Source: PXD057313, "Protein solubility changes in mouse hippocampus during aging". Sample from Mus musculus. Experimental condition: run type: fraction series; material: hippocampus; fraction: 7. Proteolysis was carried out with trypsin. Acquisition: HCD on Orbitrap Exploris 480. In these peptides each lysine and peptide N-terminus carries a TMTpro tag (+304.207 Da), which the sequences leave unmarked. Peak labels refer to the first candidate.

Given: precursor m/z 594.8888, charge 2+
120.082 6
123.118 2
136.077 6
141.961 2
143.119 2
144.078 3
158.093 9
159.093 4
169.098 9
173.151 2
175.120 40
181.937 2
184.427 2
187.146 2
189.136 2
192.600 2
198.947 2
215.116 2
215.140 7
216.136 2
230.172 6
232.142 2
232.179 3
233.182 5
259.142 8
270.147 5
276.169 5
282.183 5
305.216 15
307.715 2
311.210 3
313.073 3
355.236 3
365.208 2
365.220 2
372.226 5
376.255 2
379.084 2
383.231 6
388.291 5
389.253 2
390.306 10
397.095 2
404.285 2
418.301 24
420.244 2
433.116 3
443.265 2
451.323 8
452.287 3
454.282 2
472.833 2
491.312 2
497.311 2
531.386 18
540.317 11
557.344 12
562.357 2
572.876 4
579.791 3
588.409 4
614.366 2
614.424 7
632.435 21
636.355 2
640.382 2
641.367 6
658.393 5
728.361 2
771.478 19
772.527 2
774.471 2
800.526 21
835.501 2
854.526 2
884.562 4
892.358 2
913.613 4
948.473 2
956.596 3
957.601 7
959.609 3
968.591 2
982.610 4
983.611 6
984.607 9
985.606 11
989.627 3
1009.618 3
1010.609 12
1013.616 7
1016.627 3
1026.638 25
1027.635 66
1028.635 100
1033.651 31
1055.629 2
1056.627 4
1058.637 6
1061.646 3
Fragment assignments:
* 175.120 = y1 +R
* 276.169 = y2 +T
* 389.253 = y3 +I
* 557.344 = y5 +PA
* 658.393 = y6 +T
* 771.478 = y7 +I
* 418.301 = b1 +I
* 531.386 = b2 +I
* 632.435 = b3 +T
* 800.526 = b5 +PA
* 913.613 = b6 +I
* 158.093 = y1-17
* 259.142 = y2-17
* 372.226 = y3-17
* 443.265 = y4-17
* 540.317 = y5-17
* 640.382 = y6-18
* 641.367 = y6-17
* 614.424 = b3-18
* 390.306 = a1
* 772.527 = a5
* 270.147 = int. TPA
* 282.183 = int. PAI
* 383.231 = int. ITPA
* 305.216 = cleaved tag
Peptide call: IITPAITR (prob. 0.99)
Modifications: only the fixed ones | Formula: C48[13C]7H98N12[15N]2O14 | Monoisotopic mass: 1187.7562 Da | Cleavages seen: 6 of 7 | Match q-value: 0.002 | Observed mass: 1187.763 Da | Order not fixed by the main ion series: P4-A5